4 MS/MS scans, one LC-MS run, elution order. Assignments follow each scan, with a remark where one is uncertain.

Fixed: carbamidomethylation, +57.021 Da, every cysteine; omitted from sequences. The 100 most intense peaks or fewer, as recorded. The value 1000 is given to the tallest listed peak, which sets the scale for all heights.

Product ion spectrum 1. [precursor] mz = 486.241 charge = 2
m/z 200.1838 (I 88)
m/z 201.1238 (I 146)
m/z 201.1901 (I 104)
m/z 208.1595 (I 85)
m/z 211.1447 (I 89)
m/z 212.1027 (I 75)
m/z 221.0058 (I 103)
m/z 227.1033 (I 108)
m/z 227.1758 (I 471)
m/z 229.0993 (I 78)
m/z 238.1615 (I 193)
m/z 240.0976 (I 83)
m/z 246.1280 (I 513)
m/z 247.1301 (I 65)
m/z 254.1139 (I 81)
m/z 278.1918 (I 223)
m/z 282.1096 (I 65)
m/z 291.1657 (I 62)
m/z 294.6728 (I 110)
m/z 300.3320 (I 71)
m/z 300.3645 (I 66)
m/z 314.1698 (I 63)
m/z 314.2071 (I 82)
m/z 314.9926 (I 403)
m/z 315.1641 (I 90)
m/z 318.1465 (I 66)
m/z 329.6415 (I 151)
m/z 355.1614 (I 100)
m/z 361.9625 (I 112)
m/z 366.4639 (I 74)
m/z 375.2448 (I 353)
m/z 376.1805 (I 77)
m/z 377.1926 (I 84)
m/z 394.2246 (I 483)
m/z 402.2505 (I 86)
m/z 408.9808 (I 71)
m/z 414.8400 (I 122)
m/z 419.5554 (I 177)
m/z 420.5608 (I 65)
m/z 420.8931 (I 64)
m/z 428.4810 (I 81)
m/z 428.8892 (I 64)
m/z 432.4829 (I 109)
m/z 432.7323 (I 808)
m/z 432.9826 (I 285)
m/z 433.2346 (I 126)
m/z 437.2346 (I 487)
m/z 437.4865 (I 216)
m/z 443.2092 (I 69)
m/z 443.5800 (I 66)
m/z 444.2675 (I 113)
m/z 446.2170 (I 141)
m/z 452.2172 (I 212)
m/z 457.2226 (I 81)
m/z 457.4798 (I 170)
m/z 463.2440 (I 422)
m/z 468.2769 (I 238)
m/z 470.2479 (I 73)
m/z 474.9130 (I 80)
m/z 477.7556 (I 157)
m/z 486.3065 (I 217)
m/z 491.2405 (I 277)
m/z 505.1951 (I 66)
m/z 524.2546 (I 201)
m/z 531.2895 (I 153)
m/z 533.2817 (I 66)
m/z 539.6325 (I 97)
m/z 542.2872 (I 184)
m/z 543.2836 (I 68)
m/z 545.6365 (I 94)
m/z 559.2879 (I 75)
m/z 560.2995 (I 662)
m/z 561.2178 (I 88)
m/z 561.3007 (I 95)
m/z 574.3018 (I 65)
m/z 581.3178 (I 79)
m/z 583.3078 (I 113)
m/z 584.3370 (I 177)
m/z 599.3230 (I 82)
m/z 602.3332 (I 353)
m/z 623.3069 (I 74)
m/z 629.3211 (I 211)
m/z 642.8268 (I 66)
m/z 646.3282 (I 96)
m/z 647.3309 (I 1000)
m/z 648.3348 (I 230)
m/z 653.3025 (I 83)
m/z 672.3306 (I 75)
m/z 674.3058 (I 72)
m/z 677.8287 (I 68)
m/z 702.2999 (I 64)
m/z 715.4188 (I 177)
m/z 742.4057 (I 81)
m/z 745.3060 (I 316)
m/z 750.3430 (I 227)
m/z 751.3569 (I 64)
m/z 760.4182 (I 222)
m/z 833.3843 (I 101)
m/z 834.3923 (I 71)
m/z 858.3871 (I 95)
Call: LLSPS(+79.97)NEK(+4.03)
Confidence: 98%
Next best: none found
Chemical formula: C38H63[2H]4N10O17P | Monoisotopic mass: 970.4674 Da | Explained intensity: 27% | Cleavages seen: 5 of 7 | Protein: Ubiquitin carboxyl-terminal hydrolase 10 (USP10, Q14694) | Position in protein: 545-552
Interpreted peaks: 227.1758 b2 | 314.2071 b3 | 329.6415 y5^2 | 377.1926 y3-17 | 394.2246 y3 | 463.2440 y4-98 | 560.2995 y5-98 | 561.2178 y4 | 561.3007 y5-98+i | 647.3309 y6-98 | 648.3348 y6-98+i | 745.3060 y6 | 760.4182 y7-98 | 858.3871 y7

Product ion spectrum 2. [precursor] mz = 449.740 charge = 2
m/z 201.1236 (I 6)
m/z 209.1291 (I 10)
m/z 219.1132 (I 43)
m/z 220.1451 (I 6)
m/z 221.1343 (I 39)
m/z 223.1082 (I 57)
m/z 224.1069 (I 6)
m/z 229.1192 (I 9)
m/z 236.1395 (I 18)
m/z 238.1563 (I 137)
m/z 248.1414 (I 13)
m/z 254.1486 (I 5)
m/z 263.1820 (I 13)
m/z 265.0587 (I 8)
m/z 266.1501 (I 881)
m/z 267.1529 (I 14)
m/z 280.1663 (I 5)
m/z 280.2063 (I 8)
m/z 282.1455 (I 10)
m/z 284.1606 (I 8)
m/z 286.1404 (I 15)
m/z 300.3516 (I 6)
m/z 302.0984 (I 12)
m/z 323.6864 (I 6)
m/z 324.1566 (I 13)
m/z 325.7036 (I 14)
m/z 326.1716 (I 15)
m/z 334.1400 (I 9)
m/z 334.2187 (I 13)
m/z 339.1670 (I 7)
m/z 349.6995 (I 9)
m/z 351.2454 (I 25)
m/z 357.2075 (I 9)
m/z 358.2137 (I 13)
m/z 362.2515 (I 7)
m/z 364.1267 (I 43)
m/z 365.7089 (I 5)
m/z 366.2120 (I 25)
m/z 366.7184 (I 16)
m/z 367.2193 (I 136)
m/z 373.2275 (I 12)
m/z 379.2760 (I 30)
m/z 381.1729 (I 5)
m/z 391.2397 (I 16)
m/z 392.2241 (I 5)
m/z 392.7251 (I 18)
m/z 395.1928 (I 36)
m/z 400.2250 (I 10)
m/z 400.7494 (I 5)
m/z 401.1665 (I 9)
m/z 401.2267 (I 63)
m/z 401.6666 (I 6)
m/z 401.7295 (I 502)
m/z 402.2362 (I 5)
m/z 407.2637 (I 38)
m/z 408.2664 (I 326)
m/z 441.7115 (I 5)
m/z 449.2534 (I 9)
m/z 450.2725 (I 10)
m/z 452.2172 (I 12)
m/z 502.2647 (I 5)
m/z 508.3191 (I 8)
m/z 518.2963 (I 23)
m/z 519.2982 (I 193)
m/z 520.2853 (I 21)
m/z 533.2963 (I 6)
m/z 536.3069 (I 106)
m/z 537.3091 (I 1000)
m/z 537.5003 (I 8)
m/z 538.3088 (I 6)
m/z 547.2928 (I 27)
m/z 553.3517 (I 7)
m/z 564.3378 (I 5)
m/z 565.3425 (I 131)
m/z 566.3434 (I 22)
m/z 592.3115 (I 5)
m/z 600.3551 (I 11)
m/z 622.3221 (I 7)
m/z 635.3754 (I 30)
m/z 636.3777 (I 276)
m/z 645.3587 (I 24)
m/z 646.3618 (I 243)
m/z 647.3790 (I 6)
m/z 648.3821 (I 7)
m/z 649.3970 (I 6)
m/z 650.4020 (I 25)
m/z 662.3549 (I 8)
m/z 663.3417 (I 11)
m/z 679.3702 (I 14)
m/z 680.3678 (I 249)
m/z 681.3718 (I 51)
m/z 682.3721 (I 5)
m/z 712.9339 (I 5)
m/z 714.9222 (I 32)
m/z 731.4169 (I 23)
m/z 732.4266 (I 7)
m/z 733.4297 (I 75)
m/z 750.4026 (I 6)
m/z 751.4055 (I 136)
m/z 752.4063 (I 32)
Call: FADGEVVR(+6.02)
Confidence: 80%
Next best: none found
Interpreted peaks: 219.1132 b2 | 263.1820 y2-17 | 280.2063 y2 | 334.1400 b3 | 362.2515 y3-17 | 379.2760 y3 | 508.3191 y4 | 565.3425 y5 | 566.3434 y5+i | 662.3549 y6-18 | 663.3417 y6-17 | 680.3678 y6 | 681.3718 y6+i | 682.3721 y6+2i | 751.4055 y7 | 752.4063 y7+i

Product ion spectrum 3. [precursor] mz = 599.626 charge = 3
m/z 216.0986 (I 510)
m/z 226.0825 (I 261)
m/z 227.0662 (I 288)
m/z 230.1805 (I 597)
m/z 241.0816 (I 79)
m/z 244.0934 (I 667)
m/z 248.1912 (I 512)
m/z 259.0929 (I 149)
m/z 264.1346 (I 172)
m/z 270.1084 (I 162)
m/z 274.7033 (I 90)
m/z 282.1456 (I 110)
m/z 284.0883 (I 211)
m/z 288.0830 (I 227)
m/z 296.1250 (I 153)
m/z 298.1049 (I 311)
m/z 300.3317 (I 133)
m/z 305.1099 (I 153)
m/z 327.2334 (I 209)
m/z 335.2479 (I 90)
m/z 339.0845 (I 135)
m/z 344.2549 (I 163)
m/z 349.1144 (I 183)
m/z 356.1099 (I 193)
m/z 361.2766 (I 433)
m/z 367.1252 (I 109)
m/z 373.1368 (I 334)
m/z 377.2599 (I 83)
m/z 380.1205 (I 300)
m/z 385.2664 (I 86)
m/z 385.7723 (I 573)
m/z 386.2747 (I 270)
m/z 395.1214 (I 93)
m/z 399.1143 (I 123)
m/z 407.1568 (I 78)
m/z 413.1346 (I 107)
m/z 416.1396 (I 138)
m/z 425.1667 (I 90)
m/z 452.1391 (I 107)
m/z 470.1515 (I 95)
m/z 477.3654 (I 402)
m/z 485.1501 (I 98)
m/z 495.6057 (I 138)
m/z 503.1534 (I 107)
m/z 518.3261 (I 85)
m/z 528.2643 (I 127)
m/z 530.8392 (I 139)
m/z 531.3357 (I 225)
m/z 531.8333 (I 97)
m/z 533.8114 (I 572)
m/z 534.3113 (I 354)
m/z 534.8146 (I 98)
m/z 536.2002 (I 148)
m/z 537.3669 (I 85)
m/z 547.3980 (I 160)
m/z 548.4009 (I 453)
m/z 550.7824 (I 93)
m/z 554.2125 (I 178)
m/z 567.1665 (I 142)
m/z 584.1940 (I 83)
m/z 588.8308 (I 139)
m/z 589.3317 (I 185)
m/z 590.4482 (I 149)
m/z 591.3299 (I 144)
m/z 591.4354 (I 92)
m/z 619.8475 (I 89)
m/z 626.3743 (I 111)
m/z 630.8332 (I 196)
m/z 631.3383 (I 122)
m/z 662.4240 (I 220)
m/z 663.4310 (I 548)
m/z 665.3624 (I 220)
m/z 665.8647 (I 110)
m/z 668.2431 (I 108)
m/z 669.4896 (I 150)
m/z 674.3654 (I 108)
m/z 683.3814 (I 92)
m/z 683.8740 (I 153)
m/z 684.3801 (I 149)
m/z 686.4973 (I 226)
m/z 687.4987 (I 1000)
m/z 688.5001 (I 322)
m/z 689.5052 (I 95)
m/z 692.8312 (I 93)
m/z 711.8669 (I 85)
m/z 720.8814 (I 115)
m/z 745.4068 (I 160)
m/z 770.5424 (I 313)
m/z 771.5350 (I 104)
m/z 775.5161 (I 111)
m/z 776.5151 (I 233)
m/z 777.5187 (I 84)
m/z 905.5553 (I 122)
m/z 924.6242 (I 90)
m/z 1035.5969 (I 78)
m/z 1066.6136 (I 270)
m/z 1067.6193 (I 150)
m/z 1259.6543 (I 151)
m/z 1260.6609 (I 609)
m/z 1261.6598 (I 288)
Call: EGEDGDQPTT(+79.97)PPK(+4.03)PLK(+4.03)
Confidence: 70%
Next best: none found
Interpreted peaks: 288.0830 DGD internal | 298.1049 b3-18 | 327.2334 PPK(+4.03) internal | 344.2549 y6^2 | 361.2766 y3 | 380.1205 PTT(+79.97) internal | 385.7723 y7-98^2 | 386.2747 y7-98^2+i | 413.1346 b4-18 | 416.1396 DGDQ internal | 470.1515 b5-18 | 533.8114 y9^2 | 534.3113 y9^2+i | 534.8146 y9^2+2i | 537.3669 PPK(+4.03)PL internal | 588.8308 y10-18^2 | 589.3317 y10-17^2 | 590.4482 y5 | 683.8740 y12^2 | 684.3801 y12^2+i | 687.4987 y6 | 688.5001 y6+i | 689.5052 y6+2i | 770.5424 y7-98 | 1066.6136 y9 | 1067.6193 y9+i

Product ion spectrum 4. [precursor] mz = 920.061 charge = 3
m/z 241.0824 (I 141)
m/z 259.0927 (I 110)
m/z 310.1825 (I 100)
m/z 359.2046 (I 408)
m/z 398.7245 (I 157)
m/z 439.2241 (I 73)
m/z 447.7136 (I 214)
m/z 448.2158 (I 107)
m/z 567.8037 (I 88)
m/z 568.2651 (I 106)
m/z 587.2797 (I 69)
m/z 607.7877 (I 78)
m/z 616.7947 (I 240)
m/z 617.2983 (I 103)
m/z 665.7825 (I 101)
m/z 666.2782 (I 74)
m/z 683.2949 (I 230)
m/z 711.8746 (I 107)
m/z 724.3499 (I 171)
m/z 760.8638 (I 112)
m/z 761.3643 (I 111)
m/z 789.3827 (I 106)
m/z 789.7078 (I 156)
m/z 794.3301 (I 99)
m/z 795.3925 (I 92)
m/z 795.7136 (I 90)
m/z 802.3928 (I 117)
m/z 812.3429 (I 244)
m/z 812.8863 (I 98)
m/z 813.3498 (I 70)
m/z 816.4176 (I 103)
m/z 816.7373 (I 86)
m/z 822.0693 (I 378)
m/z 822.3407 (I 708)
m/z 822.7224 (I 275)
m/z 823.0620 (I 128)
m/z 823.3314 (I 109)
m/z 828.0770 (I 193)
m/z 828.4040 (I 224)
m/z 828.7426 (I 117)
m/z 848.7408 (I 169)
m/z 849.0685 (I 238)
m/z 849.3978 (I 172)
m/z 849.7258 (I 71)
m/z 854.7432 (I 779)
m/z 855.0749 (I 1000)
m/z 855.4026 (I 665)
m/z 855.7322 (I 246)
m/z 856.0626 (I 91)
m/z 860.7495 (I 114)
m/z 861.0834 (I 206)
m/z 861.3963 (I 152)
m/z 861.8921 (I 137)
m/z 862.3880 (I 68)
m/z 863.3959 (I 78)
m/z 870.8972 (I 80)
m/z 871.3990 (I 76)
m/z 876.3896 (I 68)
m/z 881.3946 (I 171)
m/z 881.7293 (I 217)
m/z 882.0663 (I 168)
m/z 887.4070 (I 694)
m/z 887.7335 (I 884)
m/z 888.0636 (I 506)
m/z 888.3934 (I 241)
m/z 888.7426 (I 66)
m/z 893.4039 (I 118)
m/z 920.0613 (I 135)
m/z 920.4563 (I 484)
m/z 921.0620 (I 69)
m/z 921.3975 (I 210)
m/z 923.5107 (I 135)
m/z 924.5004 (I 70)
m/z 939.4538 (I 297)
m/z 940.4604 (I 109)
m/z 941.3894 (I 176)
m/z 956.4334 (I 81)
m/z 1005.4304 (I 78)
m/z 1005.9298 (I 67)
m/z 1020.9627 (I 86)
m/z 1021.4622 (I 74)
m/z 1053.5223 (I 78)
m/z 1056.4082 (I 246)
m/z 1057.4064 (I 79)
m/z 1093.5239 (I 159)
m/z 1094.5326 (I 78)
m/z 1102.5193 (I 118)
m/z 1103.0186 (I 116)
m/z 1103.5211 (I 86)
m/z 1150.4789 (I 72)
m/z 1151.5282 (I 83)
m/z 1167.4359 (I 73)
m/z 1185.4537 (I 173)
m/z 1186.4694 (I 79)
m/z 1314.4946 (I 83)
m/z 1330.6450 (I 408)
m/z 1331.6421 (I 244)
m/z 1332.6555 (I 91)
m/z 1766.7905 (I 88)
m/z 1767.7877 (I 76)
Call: TEEARPSPAPGPGT(+79.97)PTGT(+79.97)PTRT(+79.97)PSR
Confidence: 70%
Next best: TEEARPSPAPGPGT(+79.97)PT(+79.97)GTPTRT(+79.97)PSR, probability 10%; TEEARPSPAPGPGT(+79.97)PTGT(+79.97)PT(+79.97)RTPSR, probability 5%
Protein: TBC1 domain family member 10B (TBC1D10B, Q4KMP7) | Position in protein: 135-159
Interpreted peaks, taking the likeliest candidate: 359.2046 y3 | 398.7245 y7-98^2 | 447.7136 y7^2 | 448.2158 y7^2+i | 568.2651 y10-98^2 | 587.2797 b5 | 616.7947 y11-98^2 | 617.2983 y11-98^2+i | 665.7825 y11^2 | 666.2782 y11^2+i | 887.4070 prec-98^3 | 887.7335 prec-98^3+i | 888.0636 prec-98^3+2i | 888.3934 prec-98^3+3i | 920.0613 prec^3 | 939.4538 b9 | 940.4604 b9+i | 1093.5239 b11 | 1094.5326 b11+i | 1330.6450 b14-98 | 1331.6421 b14-98+i | 1332.6555 b14-98+2i | 1766.7905 b18-98 | 1767.7877 b18-98+i

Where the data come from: Species sampled: Homo sapiens. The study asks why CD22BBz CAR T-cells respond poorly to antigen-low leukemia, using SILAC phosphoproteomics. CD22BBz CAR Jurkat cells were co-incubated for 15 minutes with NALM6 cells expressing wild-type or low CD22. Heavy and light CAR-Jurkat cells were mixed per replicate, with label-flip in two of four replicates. Recorded for this sample: strain: Jurkat (CD22BBz CAR clone) co-incubated with NALM6; material: cells; time: 15 min co-incubation; extract: phosphopeptides (TiO2 and Fe-NTA enrichment); fraction: high pH fraction 6. The digest was prepared with trypsin. Which instrument and fragmentation? Q Exactive HF-X and HCD.